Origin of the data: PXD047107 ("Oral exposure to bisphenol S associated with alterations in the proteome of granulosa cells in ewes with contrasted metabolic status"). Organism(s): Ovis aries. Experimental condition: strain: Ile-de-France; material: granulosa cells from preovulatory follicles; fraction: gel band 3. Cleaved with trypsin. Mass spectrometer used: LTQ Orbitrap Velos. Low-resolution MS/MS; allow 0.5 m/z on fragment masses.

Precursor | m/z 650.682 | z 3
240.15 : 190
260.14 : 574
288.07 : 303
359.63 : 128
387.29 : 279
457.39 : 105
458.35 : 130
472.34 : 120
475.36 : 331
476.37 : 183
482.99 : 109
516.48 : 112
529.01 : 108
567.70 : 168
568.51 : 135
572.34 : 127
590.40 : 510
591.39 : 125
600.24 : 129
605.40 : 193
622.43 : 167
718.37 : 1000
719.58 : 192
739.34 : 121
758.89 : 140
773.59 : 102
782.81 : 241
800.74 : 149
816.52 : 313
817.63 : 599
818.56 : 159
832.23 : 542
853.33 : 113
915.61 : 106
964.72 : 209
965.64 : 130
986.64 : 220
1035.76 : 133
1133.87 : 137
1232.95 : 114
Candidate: C(+71.04)LVEKGDVAFVKDQTVK (likely, 75%)
Assigned peaks: 260.14 (a2); 288.07 (b2); 387.29 (b3); 457.39 (y4-H2O); 458.35 (b8^2 or y4-NH3); 475.36 (y4); 482.99 (y8^2); 567.70 (b10^2 or y10^2); 572.34 (y5-H2O); 590.40 (y5); 591.39 (y5 13C); 718.37 (y13^2 or y6); 773.59 (y14-H2O^2); 782.81 (y14^2); 816.52 (b7); 817.63 (y7); 818.56 (y7 13C); 832.23 (y15^2); 853.33 (b15^2); 915.61 (b8); 964.72 (y8); 965.64 (y8 13C); 986.64 (b9); 1035.76 (y9)